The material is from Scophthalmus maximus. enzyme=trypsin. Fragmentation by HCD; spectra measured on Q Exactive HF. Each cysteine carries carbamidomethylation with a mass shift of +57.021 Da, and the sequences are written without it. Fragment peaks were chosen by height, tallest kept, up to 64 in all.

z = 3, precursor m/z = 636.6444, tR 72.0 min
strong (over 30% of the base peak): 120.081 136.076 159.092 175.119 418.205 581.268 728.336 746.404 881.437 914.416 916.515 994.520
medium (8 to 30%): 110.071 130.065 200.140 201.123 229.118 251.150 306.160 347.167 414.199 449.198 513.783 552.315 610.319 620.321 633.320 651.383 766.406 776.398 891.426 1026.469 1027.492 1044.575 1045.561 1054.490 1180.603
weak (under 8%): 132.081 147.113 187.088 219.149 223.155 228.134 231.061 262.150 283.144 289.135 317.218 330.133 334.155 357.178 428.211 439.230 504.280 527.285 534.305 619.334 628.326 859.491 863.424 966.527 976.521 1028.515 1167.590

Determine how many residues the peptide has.
Residue count: 16.

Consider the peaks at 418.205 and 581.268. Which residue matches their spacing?
The spacing of 163.063 matches tyrosine (Y), whose residue mass is 163.063.

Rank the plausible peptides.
{"HLSTLVDDIWFYAGDR": "90%"}

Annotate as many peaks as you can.
110.071: imm(H) | 120.081: imm(F) | 136.076: imm(Y) | 159.092: imm(W) | 175.119: y_1 | 201.123: LS internal | 223.155: a_2 | 231.061: DD internal | 251.150: b_2 | 306.160: WF-CO internal | 334.155: WF internal | 347.167: y_3 | 418.205: y_4 | 439.230: b_4 | 449.198: y_7-NH3 2+ | 534.305: b_5-H2O | 552.315: b_5 | 581.268: y_5 | 651.383: b_6 | 728.336: y_6 | 766.406: b_7 | 863.424: b_8-H2O | 881.437: b_8 | 914.416: y_7 | 966.527: a_9 | 994.520: b_9 | 1027.492: y_8 | 1180.603: b_10
Apparently also in the isolation window: DLQGIIEEISR (2+), giving 229.118: b_2 | 262.150: y_2 | 357.178: b_3 | 414.199: b_4 | 504.280: y_4 | 527.285: b_5 | 633.320: y_5 | 746.404: y_6 | 859.491: y_7 | 916.515: y_8 | 1044.575: y_9